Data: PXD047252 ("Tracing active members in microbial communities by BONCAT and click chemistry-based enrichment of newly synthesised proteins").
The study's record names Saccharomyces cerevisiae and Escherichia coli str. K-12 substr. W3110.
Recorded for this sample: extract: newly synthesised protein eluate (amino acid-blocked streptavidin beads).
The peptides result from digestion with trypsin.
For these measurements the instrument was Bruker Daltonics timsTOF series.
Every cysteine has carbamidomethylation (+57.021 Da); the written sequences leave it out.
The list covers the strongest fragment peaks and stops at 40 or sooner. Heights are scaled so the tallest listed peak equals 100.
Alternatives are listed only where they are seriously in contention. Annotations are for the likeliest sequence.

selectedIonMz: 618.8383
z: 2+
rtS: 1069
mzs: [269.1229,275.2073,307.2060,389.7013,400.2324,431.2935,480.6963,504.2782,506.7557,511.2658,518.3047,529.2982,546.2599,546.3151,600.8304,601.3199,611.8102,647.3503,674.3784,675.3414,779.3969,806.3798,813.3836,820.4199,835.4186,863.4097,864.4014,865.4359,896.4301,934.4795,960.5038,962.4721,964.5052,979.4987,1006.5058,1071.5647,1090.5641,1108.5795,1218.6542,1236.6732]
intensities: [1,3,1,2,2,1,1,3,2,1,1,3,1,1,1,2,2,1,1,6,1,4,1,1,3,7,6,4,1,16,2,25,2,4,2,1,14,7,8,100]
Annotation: 275.2073 (y2 +KK) | 431.2935 (y4 +GV) | 820.4199 (y7 +EEM) | 675.3414 (b5) | 806.3798 (b6 +M) | 863.4097 (b7 +G) | 962.4721 (b8 +V) | 1090.5641 (b9 +K) | 400.2324 (b3-NH3) | 647.3503 (a5) | 934.4795 (a8) | 1236.6732 (prec)
Putative peptide: FLREEMGVKK
Match confidence: confident
Chemical formula: C55H93N15O15S; Calculated mass: 1235.6696 Da; Cleavages seen: 6 of 9; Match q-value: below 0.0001; Protein match: Isocitrate dehydrogenase [NADP] (icd, P08200); Position in protein: 178-187; Neutral mass: 1235.662 Da; Order not fixed by the main ion series: F1-R3